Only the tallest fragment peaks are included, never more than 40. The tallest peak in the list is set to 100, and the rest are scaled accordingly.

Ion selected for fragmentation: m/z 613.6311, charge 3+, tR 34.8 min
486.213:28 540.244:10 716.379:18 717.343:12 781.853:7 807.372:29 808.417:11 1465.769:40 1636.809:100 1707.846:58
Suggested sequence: MAGNELAIHWHGVFQ[Deamidated]K (prob. 30%)
Observed mass: 1837.871 Da
Fragment ions: 716.379 -> y6, 1465.769 -> y12, 1636.809 -> y14, 1707.846 -> y15

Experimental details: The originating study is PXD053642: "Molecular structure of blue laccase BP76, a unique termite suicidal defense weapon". The sample analysed here came from Neocapritermes taracua. Sample details: material: purified blue laccase BP76 protein; extract: LysC and trypsin digest. Enzyme: trypsin. Data were collected on timsTOF SCP.